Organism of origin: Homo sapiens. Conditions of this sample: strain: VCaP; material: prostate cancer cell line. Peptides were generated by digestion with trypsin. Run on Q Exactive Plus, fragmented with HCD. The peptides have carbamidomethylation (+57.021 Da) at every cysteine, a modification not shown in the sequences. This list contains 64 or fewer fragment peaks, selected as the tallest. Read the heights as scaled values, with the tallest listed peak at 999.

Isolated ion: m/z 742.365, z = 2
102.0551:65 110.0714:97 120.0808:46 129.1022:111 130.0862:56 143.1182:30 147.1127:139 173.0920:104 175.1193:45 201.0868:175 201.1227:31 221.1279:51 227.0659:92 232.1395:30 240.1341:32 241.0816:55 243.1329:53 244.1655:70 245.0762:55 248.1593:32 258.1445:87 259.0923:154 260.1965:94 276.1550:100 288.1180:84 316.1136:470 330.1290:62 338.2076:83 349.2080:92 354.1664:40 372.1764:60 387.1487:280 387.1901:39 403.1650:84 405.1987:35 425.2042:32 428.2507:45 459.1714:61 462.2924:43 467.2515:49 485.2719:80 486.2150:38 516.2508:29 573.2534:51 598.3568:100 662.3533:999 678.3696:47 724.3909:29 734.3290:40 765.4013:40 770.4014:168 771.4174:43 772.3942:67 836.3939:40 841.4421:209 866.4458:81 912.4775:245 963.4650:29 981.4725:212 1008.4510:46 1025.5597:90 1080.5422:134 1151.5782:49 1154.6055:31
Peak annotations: 147.1127 -> y1, 244.1655 -> y2, 428.2507 -> y4, 485.2719 -> y5, 598.3568 -> y6, 770.4014 -> y8, 841.4421 -> y9, 912.4775 -> y10, 1025.5597 -> y11, 1154.6055 -> y12, 201.0868 -> b2, 330.1290 -> b3, 459.1714 -> b4, 129.1022 -> y1-18, 130.0862 -> y1-17, 173.0920 -> a2, 354.1664 -> internal EEL-18, 372.1764 -> internal EEL, 102.0551 -> E immonium
Putative peptide: AEEELAAGDLGPSPK, confident, 99%
Calculated monoisotopic mass: 1482.7202 Da | Bonds covered: 11 of 14 | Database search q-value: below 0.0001 | Protein match: Alpha-protein kinase 3 (ALPK3, Q96L96) | Protein positions: 1229-1243